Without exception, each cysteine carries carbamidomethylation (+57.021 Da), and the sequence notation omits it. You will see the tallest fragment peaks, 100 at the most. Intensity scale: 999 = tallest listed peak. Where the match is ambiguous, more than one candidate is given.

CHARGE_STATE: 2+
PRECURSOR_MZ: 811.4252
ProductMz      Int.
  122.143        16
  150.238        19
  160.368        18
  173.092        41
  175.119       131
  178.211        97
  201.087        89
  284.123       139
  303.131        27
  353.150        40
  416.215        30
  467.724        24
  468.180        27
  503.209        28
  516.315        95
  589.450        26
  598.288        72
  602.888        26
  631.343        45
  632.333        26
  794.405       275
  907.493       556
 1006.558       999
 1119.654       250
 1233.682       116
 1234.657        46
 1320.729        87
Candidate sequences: {"EATSNIVIYDVLER": "99%"}
PTMs: none
Precursor mass error: -0.0 ppm
Explained intensity: 79%
Backbone bonds with an ion: 9 of 13
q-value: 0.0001
Protein's organism: Trichoplusia ni
Neutral mass: 1620.836 Da
Stretches of unproven order: E1-A2, T3-S4, V11-E13
Explained peaks: a2 173.09; y1 175.12; b2 201.09; b3-18 284.12; int(TSN) 303.13; int(TSNI) 416.22; b5 503.21; y4 516.32; b6-18 598.29; y5 631.34; y6 794.41; y7 907.49; y8 1006.56; y10 1233.68

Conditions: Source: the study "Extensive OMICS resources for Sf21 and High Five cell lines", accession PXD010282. Species in the dataset: Spodoptera frugiperda and Trichoplusia ni. Sample conditions: strain: High Five; material: cells; extract: tryptic peptides, high pH reversed-phase prefractionated; method: MaxQuant Andromeda peak list, HCD FTMS. Proteolysis was carried out with trypsin. Fragment peaks have been charge-reduced to 1+ wherever their charge could be determined.